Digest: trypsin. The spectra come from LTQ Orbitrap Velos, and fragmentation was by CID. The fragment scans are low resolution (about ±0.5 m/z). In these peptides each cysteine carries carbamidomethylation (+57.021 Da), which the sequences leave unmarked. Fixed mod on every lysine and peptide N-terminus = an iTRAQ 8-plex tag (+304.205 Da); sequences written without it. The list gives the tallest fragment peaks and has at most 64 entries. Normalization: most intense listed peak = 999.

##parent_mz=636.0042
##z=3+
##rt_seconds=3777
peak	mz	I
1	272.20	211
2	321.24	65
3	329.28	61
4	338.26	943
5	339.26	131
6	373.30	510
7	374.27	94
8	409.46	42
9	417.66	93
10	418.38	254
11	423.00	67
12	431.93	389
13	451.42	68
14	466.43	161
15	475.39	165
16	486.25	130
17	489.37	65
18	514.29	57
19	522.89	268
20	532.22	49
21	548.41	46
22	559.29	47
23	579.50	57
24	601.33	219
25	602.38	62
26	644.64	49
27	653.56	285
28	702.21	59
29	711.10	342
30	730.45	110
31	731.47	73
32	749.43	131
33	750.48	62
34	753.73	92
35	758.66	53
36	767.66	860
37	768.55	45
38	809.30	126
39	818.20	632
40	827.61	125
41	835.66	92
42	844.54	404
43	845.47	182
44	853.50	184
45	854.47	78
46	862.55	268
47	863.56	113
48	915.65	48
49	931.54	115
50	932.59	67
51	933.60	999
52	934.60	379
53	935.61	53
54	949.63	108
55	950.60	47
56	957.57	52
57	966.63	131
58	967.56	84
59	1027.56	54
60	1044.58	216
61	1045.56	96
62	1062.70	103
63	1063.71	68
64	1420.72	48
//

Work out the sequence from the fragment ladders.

The precursor at m/z 636.0042 with charge 3+ has a neutral mass of 1904.991 Da.

y series, read from the C-terminus, starting from water plus a proton (19.018):
y2 272.20: +253.18 = a gap that fits P + R (order open)
y3 373.30: +101.10 = T
y4 486.25: +112.95 = L/I
y5 601.33: +115.08 = D
y6 730.45: +129.12 = E
y8 957.57: +227.12 = a gap that fits A + R, or L/I + N, or Q + V (order open)
y9 1044.58: +87.01 = S
Step from the final y ion to the whole peptide (MH+): 861.42 = residues not identified by this step

b series from the N-terminal end, starting value H+ (1.007):
b1 418.38: +417.37 = L/I with the terminal +304.21
b2 475.39: +57.01 = G
b4 749.43: +274.04 = a gap that fits C(+57.02) + N, or H + H (order open)
b5 862.55: +113.12 = L/I
b6 949.63: +87.08 = S
b7 1062.70: +113.07 = L/I
b(n) 1420.72: +358.02 = residues not identified by this step

Joining the ladders at b 1062.70 and y 730.45: 113.86 = N

These steps get as far as LG<gap 274.04>LSLNEDLT<gap 253.18>, leaving the gaps open. Each L may be isoleucine.

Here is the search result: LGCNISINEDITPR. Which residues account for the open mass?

C(+57.02)N weighs 274.074, for the gap of 274.04.
PR weighs 253.154, for the gap of 253.18.
Total: 1904.993 Da calculated, 1904.991 Da from the precursor.

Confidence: near certain, 99%
Marked peaks: y2 at 272.20, y3 at 373.30, y3 isotope at 374.27, b1 at 418.38, y7^2 at 423.00, b5^2 at 431.93, b2 at 475.39, y4 at 486.25, y9^2 or b7-H2O^2 at 522.89, y10^2 at 579.50, y5 at 601.33, y5 isotope at 602.38, b9^2 at 653.56, b10^2 at 711.10, y6 at 730.45, b4 at 749.43, b4 isotope at 750.48, b11-H2O^2 at 758.66, b11^2 at 767.66, b12^2 at 818.20, y7 or b5-H2O at 844.54, b5 at 862.55, b5 isotope at 863.56, b6-H2O at 931.54, b6 at 949.63, b6 isotope at 950.60, y8 at 957.57, y9-NH3 at 1027.56, y9 at 1044.58, y9 isotope at 1045.56, b7 at 1062.70, b7 isotope at 1063.71, b10 at 1420.72